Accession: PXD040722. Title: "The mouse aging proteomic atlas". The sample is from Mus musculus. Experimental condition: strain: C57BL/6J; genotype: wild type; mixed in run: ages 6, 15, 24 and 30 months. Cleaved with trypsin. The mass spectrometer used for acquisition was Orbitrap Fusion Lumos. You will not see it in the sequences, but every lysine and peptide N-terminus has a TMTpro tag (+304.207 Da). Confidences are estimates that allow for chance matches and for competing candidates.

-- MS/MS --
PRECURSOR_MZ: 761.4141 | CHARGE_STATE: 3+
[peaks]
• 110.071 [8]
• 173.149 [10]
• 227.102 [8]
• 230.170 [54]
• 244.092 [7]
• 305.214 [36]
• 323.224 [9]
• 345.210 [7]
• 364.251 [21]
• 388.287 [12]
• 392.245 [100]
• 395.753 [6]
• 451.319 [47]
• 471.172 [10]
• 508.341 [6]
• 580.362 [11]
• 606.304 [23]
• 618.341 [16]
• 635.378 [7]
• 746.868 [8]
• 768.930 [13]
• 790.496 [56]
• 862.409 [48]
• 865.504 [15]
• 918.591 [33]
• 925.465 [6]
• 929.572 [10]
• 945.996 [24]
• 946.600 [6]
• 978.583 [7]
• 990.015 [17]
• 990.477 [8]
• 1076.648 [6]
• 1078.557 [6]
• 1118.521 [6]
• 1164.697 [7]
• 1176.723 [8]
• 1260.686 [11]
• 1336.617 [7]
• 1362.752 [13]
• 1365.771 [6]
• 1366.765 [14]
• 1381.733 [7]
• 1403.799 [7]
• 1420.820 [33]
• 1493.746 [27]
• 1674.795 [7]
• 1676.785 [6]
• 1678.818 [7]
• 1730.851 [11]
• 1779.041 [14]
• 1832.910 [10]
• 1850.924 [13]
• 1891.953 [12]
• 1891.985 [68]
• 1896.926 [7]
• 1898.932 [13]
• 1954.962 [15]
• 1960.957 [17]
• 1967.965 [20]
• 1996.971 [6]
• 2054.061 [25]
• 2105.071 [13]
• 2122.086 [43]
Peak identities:
- y1, 451.319
- y2, 580.362
- y4, 790.496
- y4(2+), 395.753
- y5, 946.600
- y7, 1164.697
- y9, 1420.820
- y13(2+), 945.996
- b1, 392.245
- b3, 618.341
- b5, 862.409
- b7, 1118.521
- b10(2+), 746.868
- y5-NH3, 929.572
- y6-NH3, 1076.648
- y9-NH3, 1403.799
- a1, 364.251
- internal PEED, 471.172
- intact tag, 305.214
Peptide matches:
  SPEEDQQAFRPLEK: confident
Mods: only the fixed ones
Calculated mass: 2281.2200 Da
Error: +0.2 ppm
Bonds covered: 8 of 13
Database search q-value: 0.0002
Protein: Nestin (Nes, Q6P5H2)
Species: Mus musculus
Precursor neutral mass: 2281.220 Da
Order not fixed by the main ion series: P2-E3, E4-D5, A8-F9, P11-L12